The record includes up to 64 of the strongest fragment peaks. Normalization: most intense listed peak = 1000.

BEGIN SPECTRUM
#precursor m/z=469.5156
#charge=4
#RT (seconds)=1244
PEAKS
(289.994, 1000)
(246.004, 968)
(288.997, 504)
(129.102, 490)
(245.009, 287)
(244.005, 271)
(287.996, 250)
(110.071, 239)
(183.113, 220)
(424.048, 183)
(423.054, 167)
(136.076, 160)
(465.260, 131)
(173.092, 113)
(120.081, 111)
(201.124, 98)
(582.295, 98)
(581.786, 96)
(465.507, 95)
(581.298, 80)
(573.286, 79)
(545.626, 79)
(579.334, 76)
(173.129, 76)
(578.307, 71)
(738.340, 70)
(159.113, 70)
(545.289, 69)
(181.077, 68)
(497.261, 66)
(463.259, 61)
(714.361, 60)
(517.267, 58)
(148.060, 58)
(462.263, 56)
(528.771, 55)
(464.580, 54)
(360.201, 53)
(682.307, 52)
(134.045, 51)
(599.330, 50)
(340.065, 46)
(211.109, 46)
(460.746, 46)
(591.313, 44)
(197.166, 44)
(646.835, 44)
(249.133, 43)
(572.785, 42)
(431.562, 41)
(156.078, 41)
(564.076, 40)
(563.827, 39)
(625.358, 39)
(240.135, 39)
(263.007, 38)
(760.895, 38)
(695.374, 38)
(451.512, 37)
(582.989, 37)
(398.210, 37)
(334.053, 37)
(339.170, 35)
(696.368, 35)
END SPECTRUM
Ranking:
- KILEVHVDKGMKHGQR | 0.90
Modifications: none | Molecular formula: C81H139N27O22S | Error: +1.3 ppm | Explained intensity: 15% | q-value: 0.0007 | Protein match: DnaJ homolog subfamily A member 2 (DNAJA2, O60884) | Position in protein: 215-230
Explained peaks: imm. H (110.07); y4++ (249.13); y3+ (360.20); y11+++ (431.56); y12+++ (464.58); prec-NH3++++ (465.26); prec-NH3++++ 13C (465.51); y4+ (497.26); y9++ (528.77); y14+++ (545.29); y14+++ 13C (545.63); y10++ (578.31); y15+++ (582.99); y5+ (625.36); y11++ (646.84); y12++ (696.37); y13++ (760.90)

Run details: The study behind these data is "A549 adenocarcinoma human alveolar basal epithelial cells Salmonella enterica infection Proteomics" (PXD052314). The study's record names Escherichia coli and Homo sapiens. Sample conditions: strain: A549; material: cells. The samples were not digested with a protease. How were the spectra acquired? On Orbitrap Exploris 480, using HCD.